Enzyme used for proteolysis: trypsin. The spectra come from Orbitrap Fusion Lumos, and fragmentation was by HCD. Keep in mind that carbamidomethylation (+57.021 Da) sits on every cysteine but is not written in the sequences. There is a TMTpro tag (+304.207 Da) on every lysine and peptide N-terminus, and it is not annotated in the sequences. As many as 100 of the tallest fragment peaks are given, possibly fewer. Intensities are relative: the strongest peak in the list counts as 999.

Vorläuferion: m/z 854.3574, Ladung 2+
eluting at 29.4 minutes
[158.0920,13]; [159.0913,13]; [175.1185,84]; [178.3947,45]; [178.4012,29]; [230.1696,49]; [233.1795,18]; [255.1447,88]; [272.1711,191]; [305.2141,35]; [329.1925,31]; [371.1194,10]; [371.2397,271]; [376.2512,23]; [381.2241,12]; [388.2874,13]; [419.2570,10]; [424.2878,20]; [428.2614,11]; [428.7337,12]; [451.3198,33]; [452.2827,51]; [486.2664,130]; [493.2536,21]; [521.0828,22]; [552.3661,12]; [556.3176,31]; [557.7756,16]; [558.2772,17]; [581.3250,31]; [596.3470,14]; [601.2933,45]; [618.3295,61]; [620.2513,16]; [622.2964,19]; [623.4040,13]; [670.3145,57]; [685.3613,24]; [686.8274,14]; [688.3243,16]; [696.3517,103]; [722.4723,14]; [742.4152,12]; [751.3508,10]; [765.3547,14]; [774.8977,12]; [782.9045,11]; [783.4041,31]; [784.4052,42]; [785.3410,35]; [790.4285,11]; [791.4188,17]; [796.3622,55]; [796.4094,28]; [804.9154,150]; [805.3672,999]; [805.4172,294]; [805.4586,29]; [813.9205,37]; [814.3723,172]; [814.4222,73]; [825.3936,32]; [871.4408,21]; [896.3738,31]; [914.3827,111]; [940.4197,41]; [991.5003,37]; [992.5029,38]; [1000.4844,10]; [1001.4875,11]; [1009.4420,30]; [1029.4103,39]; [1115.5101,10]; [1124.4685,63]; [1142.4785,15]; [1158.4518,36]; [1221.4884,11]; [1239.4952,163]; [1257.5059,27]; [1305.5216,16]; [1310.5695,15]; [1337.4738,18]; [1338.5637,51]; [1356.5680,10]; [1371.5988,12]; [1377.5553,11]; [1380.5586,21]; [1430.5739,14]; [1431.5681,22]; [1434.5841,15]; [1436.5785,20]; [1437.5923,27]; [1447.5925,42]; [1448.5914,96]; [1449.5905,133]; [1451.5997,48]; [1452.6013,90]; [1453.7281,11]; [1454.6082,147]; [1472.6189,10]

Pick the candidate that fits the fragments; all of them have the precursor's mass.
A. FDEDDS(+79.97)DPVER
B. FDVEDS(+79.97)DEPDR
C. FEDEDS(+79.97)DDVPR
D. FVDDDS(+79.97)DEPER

Option C: FEDEDS(+79.97)DDVPR. Per candidate, the matched b and y ions number 3 for A, 2 for B, 11 for C and 2 for D.

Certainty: confident, 99%
What each peak is: 805.37 [parent-H3PO4(2+)]; 371.24 [y3]; 272.17 [y2]; 1239.50 [b8-H3PO4]; 486.27 [y4]; 914.38 [y8-H3PO4]; 696.35 [b3]; 255.14 [y2-NH3]; 175.12 [y1]; 1124.47 [b7-H3PO4]; 670.31 [y6-H3PO4]; 452.28 [b1]; 1338.56 [b9-H3PO4]; 601.29 [y5]; 940.42 [b5]; 1029.41 [y9-H3PO4]; 1158.45 [y10-H3PO4]; 785.34 [y7-H3PO4]; 305.21 [cleaved tag]; 825.39 [b4]; 581.33 [b2]; 1009.44 [b6-H3PO4]; 424.29 [a1]; 1337.47 [b8]; 158.09 [y1-NH3]